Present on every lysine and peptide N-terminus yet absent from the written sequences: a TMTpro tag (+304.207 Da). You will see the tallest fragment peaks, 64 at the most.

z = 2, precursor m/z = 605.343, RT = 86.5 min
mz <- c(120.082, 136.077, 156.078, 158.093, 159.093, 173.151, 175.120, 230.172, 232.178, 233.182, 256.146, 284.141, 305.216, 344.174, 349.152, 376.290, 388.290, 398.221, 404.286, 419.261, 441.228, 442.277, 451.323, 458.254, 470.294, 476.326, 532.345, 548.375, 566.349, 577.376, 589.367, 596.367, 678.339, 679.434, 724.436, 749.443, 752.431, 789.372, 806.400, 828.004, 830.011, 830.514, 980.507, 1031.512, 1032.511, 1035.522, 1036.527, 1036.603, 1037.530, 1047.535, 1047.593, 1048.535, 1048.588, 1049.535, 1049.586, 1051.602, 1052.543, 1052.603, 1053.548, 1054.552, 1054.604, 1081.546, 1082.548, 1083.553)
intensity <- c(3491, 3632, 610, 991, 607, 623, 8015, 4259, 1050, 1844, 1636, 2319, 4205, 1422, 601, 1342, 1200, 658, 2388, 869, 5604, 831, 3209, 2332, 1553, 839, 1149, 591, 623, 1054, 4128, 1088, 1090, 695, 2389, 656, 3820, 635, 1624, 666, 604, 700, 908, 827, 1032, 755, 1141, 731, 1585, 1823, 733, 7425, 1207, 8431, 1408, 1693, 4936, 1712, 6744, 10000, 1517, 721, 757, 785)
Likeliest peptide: VQGYPWR 95%
Elemental formula: C51[13C]7H85N13[15N]2O13; Theoretical neutral mass: 1208.6627 Da; Bonds covered: 5 of 6; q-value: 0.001; Species: Mus musculus; Neutral mass: 1208.671 Da
Ion assignments:
136.08	Y immonium
158.09	y1-NH3
159.09	W immonium
175.12	y1
305.22	whole tag
344.17	y2-NH3
349.15	int QGY
376.29	a1
404.29	b1
441.23	y3-NH3
458.25	y3
532.35	b2
589.37	b3
678.34	y5
724.44	a4
752.43	b4
789.37	y6-NH3
806.40	y6

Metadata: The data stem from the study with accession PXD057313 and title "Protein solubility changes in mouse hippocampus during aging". The analysed material came from Mus musculus. Experimental condition: run type: fraction series; material: hippocampus; fraction: 6. Proteolysis: trypsin. Acquisition: HCD on Orbitrap Exploris 480.